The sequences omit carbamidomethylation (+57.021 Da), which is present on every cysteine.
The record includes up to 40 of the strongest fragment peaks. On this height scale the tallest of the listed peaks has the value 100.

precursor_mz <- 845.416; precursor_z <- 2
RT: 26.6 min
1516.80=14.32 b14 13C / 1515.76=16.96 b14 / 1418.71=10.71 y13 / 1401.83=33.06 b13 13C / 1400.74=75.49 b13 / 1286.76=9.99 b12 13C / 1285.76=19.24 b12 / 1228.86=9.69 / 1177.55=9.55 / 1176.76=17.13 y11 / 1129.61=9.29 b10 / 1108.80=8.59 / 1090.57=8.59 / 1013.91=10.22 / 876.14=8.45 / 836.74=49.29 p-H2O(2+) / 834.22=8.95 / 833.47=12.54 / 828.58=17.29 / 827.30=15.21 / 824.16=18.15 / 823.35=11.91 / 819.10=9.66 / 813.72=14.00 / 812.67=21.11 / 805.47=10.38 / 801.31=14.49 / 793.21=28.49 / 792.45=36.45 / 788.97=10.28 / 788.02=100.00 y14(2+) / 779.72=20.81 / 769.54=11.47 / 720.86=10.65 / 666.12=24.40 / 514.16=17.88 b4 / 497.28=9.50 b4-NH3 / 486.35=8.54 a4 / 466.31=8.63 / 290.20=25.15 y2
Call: DRIEGVTVMQVGDDR (confidence 0.99)
PTMs: none; Formula: C68H116N22O26S; Theoretical neutral mass: 1688.8152 Da; Backbone bonds with an ion: 7 of 14; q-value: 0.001; Observed mass: 1688.817 Da; Order not fixed by the main ion series: I3-E4, G5-Q10, V11-G12

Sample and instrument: The sample was taken from Eubacterium limosum. Experimental condition: strain: ATCC 8486; genome: CP019962.1; material: cells; treatment: gamma-butyrobetaine as growth substrate; dose: 50 mM; medium: defined anaerobic low salt medium. Digestion enzyme: trypsin. Source instrument: Orbitrap Fusion. Fragment m/z values are accurate only to about 0.5.